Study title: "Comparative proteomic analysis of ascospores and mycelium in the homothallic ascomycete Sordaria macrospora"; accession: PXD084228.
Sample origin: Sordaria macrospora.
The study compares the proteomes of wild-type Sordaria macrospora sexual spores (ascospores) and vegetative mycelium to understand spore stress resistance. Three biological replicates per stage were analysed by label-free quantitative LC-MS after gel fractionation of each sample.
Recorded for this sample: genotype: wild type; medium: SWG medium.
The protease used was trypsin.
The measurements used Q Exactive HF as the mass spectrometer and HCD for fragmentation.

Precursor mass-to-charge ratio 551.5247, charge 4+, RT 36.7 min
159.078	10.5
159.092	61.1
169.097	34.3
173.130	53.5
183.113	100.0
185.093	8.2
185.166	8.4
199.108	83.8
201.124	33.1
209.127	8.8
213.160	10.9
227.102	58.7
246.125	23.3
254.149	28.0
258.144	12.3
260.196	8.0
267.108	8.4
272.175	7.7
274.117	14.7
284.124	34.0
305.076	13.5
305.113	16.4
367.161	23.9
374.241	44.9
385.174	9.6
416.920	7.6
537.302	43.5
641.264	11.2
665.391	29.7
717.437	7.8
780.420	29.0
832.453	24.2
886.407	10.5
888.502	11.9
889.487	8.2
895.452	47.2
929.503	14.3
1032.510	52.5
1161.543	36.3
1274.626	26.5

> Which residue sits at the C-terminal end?
K, lysine.

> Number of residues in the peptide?
The peptide has 20 residues.

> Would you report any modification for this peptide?
The answer is no.

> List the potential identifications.
LSAPEGTSWLEHDDKYGGLK
Estimated confidence: high

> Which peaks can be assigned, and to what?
[(159.092, "Imm-W"), (169.097, "AP internal"), (173.130, "a2"), (183.113, "b2-18"), (199.108, "PE-28 internal"), (201.124, "b2"), (227.102, "PE internal"), (246.125, "SW-28 internal"), (254.149, "b3-18"), (260.196, "y2"), (267.108, "EH internal"), (274.117, "SW internal"), (284.124, "PEG internal"), (374.241, "y4"), (385.174, "SAPE internal"), (537.302, "y5"), (665.391, "y6"), (780.420, "y7"), (895.452, "y8"), (1032.510, "y9"), (1161.543, "y10"), (1274.626, "y11")]